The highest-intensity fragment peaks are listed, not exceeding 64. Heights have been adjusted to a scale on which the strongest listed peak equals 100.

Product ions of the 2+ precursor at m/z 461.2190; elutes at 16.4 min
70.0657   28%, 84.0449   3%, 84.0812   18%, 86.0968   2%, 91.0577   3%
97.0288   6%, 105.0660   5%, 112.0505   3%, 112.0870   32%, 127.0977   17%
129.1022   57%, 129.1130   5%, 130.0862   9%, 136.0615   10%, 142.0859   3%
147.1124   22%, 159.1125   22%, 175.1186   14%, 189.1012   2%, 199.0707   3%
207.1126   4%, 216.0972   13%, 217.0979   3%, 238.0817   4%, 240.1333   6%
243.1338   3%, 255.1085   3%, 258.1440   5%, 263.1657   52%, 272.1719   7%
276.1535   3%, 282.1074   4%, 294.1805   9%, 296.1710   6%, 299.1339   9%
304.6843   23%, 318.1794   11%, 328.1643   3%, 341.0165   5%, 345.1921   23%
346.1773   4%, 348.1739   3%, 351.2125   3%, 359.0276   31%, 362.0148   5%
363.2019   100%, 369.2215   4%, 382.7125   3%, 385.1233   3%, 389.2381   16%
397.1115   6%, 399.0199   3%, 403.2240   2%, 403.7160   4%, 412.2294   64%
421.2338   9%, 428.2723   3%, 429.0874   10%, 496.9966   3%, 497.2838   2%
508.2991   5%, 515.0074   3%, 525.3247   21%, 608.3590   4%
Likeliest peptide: SQT(ph)PPRR [toss-up]
Fragment assignments:
175.1186 → y1
428.2723 → y3
525.3247 → y4
263.1657 → y4++
216.0972 → b2
397.1115 → b3
508.2991 → y4-NH3
608.3590 → y5-H3PO4
304.6843 → y5-H3PO4++
199.0707 → b2-NH3
299.1339 → b3-H3PO4
412.2294 → precursor-H3PO4++
351.2125 → internal PPR
70.0657 → imm. P
84.0449 → imm. Q-NH3
112.0870 → imm. R-NH3
129.1130 → imm. R
217.0979 → b2 isotope

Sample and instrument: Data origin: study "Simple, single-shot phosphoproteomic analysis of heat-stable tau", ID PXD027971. Organisms in this study: Macaca mulatta and Rattus norvegicus. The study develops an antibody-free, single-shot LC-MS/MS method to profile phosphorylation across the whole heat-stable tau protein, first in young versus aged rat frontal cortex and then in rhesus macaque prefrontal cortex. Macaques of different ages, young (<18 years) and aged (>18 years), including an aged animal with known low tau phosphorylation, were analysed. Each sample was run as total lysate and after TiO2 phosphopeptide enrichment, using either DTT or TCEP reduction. Recorded for this sample: material: dorsolateral prefrontal cortex; time: 25.3 years of age; age group: aged; extract: heat-stable fraction, TiO2 phosphopeptide enrichment. Digested with trypsin. Mass spectrometer: Q Exactive.